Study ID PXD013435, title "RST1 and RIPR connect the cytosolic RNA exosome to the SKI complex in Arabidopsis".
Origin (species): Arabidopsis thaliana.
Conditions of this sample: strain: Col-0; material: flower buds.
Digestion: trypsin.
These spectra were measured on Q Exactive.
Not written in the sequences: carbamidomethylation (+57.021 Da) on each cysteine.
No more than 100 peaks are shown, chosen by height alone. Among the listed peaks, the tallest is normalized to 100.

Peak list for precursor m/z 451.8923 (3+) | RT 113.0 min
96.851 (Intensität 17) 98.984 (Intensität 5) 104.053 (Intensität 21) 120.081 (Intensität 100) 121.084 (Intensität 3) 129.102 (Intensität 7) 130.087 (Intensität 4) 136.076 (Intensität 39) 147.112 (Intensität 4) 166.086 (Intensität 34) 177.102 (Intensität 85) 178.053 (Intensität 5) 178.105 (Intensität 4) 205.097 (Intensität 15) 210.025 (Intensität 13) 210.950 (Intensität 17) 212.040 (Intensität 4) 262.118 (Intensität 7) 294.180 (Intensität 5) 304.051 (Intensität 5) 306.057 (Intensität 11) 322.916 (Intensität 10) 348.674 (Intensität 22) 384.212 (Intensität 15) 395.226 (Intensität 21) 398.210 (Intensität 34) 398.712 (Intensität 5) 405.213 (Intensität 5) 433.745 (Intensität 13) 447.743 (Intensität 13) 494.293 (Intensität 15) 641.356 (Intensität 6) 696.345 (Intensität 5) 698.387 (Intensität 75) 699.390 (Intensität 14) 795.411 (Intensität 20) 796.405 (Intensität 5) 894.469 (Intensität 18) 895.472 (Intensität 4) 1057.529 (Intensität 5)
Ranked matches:
#1 SRIHDSVVYMF [0.99]
Modified residues: none
Mass error: +0.3 ppm
Explained intensity: 48%
Bond coverage: 6 of 10
Precursor neutral mass: 1352.655 Da
Stretches of unproven order: S1-H4, D5-S6
Annotated peaks:
120.081	imm(F)
136.076	imm(Y)
398.210	b7 2+
166.086	y1
348.674	b6 2+
104.053	imm(M)
795.411	b7
894.469	b8
494.293	b4
447.743	b8 2+
1057.529	b9
398.712	b7 2+ isotope
696.345	b6
895.472	b8 isotope
121.084	imm(F) isotope